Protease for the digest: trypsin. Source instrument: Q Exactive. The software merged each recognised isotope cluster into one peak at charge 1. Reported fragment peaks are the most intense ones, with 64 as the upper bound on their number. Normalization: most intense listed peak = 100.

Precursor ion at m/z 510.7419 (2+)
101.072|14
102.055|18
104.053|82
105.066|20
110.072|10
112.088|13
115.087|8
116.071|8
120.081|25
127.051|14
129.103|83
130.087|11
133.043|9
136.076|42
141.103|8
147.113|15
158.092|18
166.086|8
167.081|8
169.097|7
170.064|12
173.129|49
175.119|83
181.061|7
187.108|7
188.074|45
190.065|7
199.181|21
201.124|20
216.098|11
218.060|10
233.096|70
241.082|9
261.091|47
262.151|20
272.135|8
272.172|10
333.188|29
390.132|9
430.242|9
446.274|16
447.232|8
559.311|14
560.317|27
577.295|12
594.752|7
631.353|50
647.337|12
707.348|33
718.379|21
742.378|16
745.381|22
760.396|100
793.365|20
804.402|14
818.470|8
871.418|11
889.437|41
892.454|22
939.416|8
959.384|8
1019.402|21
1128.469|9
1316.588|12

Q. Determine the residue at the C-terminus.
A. Arginine, R.

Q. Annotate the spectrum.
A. 102.055 -> immonium E, 104.053 -> immonium M, 112.088 -> immonium R-NH3, 158.092 -> y1-NH3, 175.119 -> y1, 233.096 -> a2, 261.091 -> b2, 262.151 -> y2, 333.188 -> y3, 390.132 -> b3, 446.274 -> y4, 560.317 -> y5, 631.353 -> y6, 742.378 -> y7-H2O, 760.396 -> y7, 889.437 -> y8

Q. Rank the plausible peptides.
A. MEEANLASR, high, 99%

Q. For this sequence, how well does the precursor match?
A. theoretical_mz=510.7426; error=-1.3 ppm.